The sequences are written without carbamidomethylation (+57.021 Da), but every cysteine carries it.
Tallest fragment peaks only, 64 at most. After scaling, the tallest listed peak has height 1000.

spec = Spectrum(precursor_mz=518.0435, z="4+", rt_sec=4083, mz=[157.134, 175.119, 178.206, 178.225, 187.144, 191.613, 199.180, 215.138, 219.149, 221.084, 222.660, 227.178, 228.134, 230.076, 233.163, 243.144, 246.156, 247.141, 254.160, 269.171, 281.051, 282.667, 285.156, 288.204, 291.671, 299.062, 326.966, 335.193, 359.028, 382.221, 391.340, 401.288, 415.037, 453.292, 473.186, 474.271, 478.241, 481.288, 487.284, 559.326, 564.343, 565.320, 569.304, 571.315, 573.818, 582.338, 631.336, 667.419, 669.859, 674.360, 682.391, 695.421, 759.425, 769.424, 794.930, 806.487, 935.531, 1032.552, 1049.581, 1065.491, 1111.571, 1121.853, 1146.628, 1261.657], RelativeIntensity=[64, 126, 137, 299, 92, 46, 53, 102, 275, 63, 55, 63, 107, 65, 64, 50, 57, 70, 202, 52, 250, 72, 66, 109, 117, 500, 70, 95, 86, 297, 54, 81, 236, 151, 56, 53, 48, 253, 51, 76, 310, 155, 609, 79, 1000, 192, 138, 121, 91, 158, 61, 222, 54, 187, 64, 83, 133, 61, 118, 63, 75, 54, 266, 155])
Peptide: RPQVTLLDPNEK[+114.0429]YLLR (prob. 0.99)
Mods: a diglycine remnant of ubiquitin on K12; Molecular formula: C92H153N27O27; Calculated mass: 2068.1429 Da; Error: +1.0 ppm; Matched intensity: 47%; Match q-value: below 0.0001; Measured neutral mass: 2068.145 Da; Residues the ladder does not order: R1-P2, K12-Y13
Ion assignments: [(175.119, "y1"), (187.144, "internal TL-CO"), (191.613, "b3++"), (199.180, "internal LL-CO"), (215.138, "internal TL"), (227.178, "internal LL"), (228.134, "internal QV"), (254.160, "b2"), (282.667, "b5-H2O++"), (288.204, "y2"), (291.671, "b5++"), (382.221, "b3"), (401.288, "y3"), (453.292, "a4"), (481.288, "b4"), (573.818, "y8++"), (582.338, "b5"), (631.336, "y9++"), (695.421, "b6"), (794.930, "y12++"), (806.487, "y5"), (935.531, "y6"), (1032.552, "y7-NH3"), (1049.581, "y7"), (1146.628, "y8"), (1261.657, "y9")]

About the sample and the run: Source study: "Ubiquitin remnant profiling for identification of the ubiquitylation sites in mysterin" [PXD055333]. This sample is of Homo sapiens origin. Conditions of this sample: strain: HEK293T; material: cells; genotype: mysterin RING finger and ATPase mutant (H4014N/K2426A/K2775A) overexpression; extract: K-ε-GG ubiquitin remnant peptide enrichment. The proteins were cleaved with trypsin. Precursors were fragmented using HCD; instrument: Orbitrap Fusion Lumos.